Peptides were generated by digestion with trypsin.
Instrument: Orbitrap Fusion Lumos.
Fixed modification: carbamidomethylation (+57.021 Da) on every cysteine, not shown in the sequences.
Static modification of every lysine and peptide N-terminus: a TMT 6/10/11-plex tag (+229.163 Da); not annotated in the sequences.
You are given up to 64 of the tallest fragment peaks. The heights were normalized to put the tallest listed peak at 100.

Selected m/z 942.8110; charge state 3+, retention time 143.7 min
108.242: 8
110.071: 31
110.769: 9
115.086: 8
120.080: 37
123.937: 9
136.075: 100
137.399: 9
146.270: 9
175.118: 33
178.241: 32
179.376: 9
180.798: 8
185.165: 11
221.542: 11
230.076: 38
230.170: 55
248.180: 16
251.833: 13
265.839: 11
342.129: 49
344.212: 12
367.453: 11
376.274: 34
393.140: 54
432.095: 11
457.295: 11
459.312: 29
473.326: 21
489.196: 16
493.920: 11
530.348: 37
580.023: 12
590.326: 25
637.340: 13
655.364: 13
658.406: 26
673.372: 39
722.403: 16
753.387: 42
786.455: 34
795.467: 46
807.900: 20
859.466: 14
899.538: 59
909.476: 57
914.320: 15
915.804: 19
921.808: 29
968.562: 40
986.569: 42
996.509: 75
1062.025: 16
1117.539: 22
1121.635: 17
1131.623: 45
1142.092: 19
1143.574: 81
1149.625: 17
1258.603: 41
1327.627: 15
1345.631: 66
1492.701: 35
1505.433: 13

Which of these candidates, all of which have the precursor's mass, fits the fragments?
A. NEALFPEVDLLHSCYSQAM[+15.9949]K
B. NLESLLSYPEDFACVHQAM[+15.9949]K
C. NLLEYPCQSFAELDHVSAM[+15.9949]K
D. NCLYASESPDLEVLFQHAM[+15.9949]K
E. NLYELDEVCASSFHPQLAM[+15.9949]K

Which one? B, NLESLLSYPEDFACVHQAM[+15.9949]K. Number of matched b and y ions: 4 for A, 10 for B, 3 for C, 3 for D and 3 for E.

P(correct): 99%
Peaks accounted for: y1 +K = 376.27, y4 +QAM[+15.9949] = 722.40, y5 +H = 859.47, b1 +N = 344.21, b2 +L = 457.30, b4 +ES = 673.37, b5 +L = 786.46, b6 +L = 899.54, b7 +S = 986.57, b8 +Y = 1149.63, y2-CH4SO = 459.31, y3-CH4SO = 530.35, y4-CH4SO = 658.41, y5-CH4SO = 795.47, b4-H2O = 655.36, b7-H2O = 968.56, b8-H2O = 1131.62, a8 = 1121.64, internal PED = 342.13, internal PEDF = 489.20, immonium H = 110.07, immonium F = 120.08, immonium Y = 136.08, intact tag = 230.17